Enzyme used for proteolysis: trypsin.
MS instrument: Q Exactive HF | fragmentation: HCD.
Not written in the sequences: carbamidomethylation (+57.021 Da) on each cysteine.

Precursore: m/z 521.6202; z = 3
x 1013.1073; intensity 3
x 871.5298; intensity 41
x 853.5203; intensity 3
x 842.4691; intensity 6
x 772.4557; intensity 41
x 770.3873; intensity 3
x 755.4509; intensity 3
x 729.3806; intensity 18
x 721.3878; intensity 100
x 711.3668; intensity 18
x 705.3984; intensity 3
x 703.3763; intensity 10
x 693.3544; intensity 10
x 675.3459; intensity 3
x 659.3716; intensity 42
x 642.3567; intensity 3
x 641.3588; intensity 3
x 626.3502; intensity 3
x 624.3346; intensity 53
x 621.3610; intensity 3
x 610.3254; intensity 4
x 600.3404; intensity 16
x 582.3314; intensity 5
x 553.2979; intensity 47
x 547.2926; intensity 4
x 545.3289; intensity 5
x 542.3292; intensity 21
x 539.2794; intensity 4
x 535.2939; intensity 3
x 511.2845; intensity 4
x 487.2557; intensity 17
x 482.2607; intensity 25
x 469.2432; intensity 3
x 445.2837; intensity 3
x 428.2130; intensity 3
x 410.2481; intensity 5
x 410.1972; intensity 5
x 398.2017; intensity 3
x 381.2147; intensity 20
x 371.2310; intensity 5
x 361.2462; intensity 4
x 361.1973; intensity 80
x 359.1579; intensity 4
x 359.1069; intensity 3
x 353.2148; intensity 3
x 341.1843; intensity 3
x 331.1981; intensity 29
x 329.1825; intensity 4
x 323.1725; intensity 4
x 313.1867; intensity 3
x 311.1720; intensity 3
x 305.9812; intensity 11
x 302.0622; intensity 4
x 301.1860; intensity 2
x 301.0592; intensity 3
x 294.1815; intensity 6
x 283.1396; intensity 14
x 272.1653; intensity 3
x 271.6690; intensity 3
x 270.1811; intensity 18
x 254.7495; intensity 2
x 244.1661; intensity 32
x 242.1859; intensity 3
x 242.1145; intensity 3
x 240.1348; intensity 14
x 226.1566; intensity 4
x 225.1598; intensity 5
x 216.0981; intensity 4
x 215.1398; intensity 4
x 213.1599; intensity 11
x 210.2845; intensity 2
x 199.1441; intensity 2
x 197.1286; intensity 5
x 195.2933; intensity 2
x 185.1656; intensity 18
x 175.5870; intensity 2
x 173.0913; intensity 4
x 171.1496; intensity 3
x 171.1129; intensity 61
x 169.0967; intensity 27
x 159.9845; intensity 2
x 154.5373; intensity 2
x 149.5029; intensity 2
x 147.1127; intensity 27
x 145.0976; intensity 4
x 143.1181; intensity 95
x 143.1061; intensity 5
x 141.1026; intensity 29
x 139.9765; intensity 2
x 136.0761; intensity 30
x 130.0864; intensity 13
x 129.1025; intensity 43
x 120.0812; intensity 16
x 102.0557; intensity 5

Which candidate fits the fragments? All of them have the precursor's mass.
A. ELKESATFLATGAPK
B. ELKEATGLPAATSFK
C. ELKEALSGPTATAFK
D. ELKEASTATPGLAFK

B
b and y ions matched: 3 for A, 11 for B, 3 for C and 3 for D.

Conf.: very strong, 99%
Ions assigned: 102.0557 a1, 120.0812 imm(F), 129.1025 y1-H2O, 130.0864 y1-NH3, 147.1127 y1, 215.1398 a2, 240.1348 PAA internal, 294.1815 y2, 311.1720 KEA-H2O internal, 329.1825 KEA internal, 341.1843 PAAT internal, 353.2148 b3-H2O, 359.1579 EATG internal, 361.1973 y7^2, 371.2310 b3, 381.2147 y3, 428.2130 PAATS internal, 482.2607 y4, 553.2979 y5, 624.3346 y6, 703.3763 y7-H2O, 711.3668 b7-H2O, 721.3878 y7, 729.3806 b7, 842.4691 b8